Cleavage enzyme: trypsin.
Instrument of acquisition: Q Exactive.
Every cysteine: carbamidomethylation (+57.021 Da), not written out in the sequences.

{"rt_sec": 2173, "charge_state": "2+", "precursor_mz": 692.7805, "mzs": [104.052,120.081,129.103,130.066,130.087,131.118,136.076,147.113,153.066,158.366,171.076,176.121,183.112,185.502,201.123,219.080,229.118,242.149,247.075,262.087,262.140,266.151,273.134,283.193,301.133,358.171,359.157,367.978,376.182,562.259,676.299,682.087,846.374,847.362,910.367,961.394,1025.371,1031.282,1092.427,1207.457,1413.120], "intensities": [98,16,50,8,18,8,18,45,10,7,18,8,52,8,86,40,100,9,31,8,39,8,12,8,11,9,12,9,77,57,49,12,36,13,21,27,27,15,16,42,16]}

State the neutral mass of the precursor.
Taking the proton mass 1.00728 off the m/z and then multiplying by 2 gives 1383.546 Da.

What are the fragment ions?
147.113 [y1] | 262.140 [y2] | 376.182 [y3] | 562.259 [y4] | 676.299 [y5] | 910.367 [y7] | 229.118 [b2] | 129.103 [y1-H2O] | 130.087 [y1-NH3] | 358.171 [y3-H2O] | 359.157 [y3-NH3] | 846.374 [y7-CH4SO] | 961.394 [y8-CH4SO] | 201.123 [a2] | 219.080 [internal-DM-CO] | 247.075 [internal-DM] | 262.087 [internal-M[Oxidation]N] | 104.052 [M immonium]

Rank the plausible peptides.
IDMDSM[Oxidation]NWNDK, 0.95

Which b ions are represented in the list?
b2.

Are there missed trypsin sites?
No site was missed.

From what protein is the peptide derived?
Galactose/glucose-binding lipoprotein (mglB, S5ZXP6, Treponema pedis), residues 52 to 62.